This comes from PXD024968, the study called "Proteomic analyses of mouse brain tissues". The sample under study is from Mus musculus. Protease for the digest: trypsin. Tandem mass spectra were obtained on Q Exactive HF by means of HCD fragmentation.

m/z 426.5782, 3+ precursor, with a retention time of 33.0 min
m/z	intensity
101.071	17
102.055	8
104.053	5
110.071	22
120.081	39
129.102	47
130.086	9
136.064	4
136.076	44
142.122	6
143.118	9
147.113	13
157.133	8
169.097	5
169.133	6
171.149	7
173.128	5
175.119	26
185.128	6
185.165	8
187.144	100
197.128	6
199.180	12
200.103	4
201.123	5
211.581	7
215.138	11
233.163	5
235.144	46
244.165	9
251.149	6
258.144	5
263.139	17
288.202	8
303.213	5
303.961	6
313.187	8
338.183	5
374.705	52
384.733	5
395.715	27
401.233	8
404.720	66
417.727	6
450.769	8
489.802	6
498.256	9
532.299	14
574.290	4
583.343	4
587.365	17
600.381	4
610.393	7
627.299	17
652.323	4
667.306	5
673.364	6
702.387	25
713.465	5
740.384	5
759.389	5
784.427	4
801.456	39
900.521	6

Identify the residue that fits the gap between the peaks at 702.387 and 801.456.
The residue mass of valine (V) is 99.068, which matches the gap of 99.069.

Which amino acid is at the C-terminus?
The residue is lysine (K).

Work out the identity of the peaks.
129.102 y1-H2O, 130.086 y1-NH3, 136.076 imm. Y, 147.113 y1, 187.144 a2, 197.128 b2-H2O, 215.138 b2, 303.213 y2, 401.233 y7²⁺, 450.769 y8²⁺, 532.299 y9²⁺, 587.365 y5, 673.364 b6-H2O, 702.387 y6, 784.427 y7-NH3, 801.456 y7, 900.521 y8

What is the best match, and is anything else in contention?
TIYVVDNGLRK (near certain)

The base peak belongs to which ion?
The peak at m/z 187.144 belongs to a2, i.e. the first 2 residues (TI), charge 1+, minus CO.

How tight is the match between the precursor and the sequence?
Referenced to the computed m/z of 426.5786, the error is -0.9 ppm.

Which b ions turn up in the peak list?
b2.

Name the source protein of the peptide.
Protein unc-45 homolog B (Unc45b, Q8CGY6), residues 320 to 330.